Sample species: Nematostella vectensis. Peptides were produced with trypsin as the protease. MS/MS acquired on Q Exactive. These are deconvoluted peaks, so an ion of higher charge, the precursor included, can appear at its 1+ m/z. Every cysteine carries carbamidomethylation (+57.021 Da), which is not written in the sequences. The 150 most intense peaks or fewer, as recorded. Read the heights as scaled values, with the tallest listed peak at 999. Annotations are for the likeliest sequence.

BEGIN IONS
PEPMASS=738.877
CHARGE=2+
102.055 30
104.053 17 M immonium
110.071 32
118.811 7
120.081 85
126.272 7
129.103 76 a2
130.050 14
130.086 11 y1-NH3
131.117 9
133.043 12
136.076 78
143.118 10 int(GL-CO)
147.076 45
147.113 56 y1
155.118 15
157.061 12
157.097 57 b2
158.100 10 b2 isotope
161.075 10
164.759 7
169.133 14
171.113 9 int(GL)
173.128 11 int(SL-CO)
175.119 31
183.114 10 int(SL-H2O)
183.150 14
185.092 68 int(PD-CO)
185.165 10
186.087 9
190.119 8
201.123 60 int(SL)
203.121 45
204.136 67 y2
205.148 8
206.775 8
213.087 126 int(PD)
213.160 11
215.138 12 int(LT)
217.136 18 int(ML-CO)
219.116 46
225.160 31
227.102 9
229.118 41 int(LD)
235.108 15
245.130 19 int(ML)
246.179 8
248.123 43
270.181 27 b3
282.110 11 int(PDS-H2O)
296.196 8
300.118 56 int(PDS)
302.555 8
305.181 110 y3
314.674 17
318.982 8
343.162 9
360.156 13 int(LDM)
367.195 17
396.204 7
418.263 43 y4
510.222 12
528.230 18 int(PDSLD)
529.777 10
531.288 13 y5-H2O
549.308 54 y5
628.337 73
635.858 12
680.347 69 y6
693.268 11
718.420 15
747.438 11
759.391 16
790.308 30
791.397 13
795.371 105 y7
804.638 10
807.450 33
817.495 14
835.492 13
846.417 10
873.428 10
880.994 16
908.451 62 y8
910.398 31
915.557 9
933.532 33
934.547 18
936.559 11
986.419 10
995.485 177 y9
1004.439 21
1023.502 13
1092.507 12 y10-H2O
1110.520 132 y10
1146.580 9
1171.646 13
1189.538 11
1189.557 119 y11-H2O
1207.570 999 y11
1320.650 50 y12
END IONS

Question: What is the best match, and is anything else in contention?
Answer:
* VGLPDSLDMMLTGK - almost certain, 99%

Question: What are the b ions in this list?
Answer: b2 and b3.

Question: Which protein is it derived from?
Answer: enoyl-CoA hydratase (NEMVEDRAFT_v1g189124, A7SF39), residues 200 to 213.